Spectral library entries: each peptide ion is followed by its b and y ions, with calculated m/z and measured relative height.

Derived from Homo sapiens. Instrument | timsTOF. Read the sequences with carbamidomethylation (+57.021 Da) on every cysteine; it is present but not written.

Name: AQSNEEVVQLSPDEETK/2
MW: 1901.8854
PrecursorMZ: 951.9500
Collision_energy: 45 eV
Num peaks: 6
530.221 999 b5
659.263 340 b6
718.325 885 y6
758.332 795 b7
805.357 465 y7
1046.500 579 y9

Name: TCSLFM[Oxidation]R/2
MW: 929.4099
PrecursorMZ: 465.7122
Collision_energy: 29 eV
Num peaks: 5
262.086 839 b2
469.223 526 y3
582.307 999 y4
669.339 785 y5
829.370 401 y6

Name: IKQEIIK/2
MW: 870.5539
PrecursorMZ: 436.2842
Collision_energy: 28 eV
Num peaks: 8
370.245 804 b3
373.281 477 y3
499.287 566 b4
502.324 460 y4
612.372 725 b5
630.382 999 y5
725.456 310 b6
758.477 973 y6

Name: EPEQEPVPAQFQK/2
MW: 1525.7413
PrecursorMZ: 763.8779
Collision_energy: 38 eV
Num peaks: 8
275.171 752 y2
484.204 505 b4
550.298 793 y4
613.246 433 b5
710.299 999 b6
718.388 536 y6
809.368 556 b7
914.509 896 y8

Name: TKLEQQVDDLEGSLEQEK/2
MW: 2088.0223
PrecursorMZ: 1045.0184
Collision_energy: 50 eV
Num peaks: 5
343.234 999 b3
404.214 577 y3
646.341 515 y5
728.394 917 b6
827.462 721 b7

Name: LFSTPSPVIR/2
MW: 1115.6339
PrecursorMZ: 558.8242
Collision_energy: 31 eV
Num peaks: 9
261.160 538 b2
348.192 325 b3
484.324 77 y4
546.292 186 b5
571.356 260 y5
668.409 999 y6
769.457 256 y7
856.489 779 y8
1003.557 155 y9

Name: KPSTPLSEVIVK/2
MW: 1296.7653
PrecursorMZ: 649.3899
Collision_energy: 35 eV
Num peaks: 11
226.155 999 b2
359.265 653 y3
414.235 870 b4
711.404 544 b7
787.492 722 y7
840.446 564 b8
884.545 435 y8
939.515 495 b9
985.593 119 y9
1052.599 99 b10
1072.625 692 y10

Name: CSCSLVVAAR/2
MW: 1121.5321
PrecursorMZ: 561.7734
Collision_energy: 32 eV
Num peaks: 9
248.070 548 b2
317.193 749 y3
408.101 709 b3
416.262 749 y4
515.330 894 y5
628.414 999 y6
715.446 524 y7
875.477 330 y8
962.509 475 y9

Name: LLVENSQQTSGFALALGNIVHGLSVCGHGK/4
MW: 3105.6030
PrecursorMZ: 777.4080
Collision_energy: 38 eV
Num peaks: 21
341.193 166 y3
398.215 391 y4
526.259 318 y10^2
558.245 170 y5
689.356 327 y13^2
717.867 999 y14^2
744.346 299 y7
774.409 493 y15^2
784.420 180 b7
809.928 529 y16^2
857.430 364 y8
866.470 285 y17^2
901.988 341 y18^2
914.451 262 y9
1004.033 345 y20^2
1047.549 304 y21^2
1051.510 97 y10
1098.073 120 y22^2
1100.558 134 b10
1157.580 203 b11
1304.648 83 b12

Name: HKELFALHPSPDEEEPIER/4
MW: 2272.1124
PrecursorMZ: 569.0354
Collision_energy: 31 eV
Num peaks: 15
304.162 457 y2
395.204 505 b3
417.246 419 y3
488.772 494 b8^2
514.298 999 y4
580.814 279 b10^2
643.341 210 y5
686.854 328 b12^2
751.375 440 b13^2
772.384 54 y6
815.897 585 b14^2
839.477 322 b7
883.423 215 y15^2
901.426 134 y7
1016.453 252 y8

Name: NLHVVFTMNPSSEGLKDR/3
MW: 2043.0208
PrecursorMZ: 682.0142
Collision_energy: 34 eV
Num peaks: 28
290.146 289 y2
294.677 647 y5^2
365.193 390 b3
402.714 754 y7^2
406.227 999 b7^2
418.241 540 y3
464.262 346 b4
471.747 327 b8^2
494.757 616 y9^2
531.325 427 y4
551.778 710 y10^2
563.330 666 b5
588.346 710 y5
667.822 327 y12^2
710.398 364 b6
717.389 823 y6
741.356 553 y13^2
790.891 698 y14^2
804.421 396 y7
811.446 308 b7
840.425 490 y15^2
891.453 521 y8
935.462 685 b17^2
942.487 57 b8
988.506 308 y9
1056.530 729 b9
1102.549 553 y10
1334.637 239 y12

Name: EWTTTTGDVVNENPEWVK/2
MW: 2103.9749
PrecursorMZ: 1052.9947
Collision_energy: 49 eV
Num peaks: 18
316.129 680 b2
432.261 258 y3
518.225 396 b4
619.272 913 b5
658.356 999 y5
720.320 370 b6
772.399 534 y6
777.341 706 b7
892.368 155 b8
901.441 172 y7
991.437 198 b9
1015.484 517 y8
1090.505 224 b10
1114.553 491 y9
1213.621 250 y10
1328.648 121 y11
1385.670 336 y12
1486.717 637 y13